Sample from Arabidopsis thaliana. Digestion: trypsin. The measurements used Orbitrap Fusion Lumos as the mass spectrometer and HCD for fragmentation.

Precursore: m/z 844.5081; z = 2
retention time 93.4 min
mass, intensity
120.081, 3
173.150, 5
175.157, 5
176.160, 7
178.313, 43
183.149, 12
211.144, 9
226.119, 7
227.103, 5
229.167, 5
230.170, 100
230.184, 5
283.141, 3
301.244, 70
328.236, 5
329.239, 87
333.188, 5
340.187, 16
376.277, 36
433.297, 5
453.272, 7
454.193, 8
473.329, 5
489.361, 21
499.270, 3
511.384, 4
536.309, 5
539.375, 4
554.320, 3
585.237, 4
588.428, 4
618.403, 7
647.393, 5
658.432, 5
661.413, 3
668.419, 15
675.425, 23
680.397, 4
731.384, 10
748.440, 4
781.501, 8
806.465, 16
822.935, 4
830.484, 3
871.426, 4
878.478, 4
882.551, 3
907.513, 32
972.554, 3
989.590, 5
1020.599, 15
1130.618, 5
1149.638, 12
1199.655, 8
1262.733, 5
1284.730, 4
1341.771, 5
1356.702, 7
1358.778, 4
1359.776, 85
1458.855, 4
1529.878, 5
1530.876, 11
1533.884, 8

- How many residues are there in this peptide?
  Length: 11 residues.

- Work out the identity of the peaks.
  int(PI-CO) (183.149), int(PI) (211.144), cleaved tag (230.170), a1 (301.244), b1 (329.239), int(PIE) (340.187), y1 (376.277), int(PIEI) (453.272), y2 (489.361), a3 (511.384), b3 (539.375), int(PIEIT) (554.320), y3 (618.403), b4 (668.419), y4 (675.425), y10(2+) (680.397), b5 (781.501), y5 (806.465), b6 (882.551), y6 (907.513), y7 (1020.599), y8 (1149.638), b9 (1199.655), y9 (1262.733), y10-H2O (1341.771), y10 (1359.776)

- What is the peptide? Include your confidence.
  1) (+229.16)-VPIEITMGELK(+229.16) - 0.99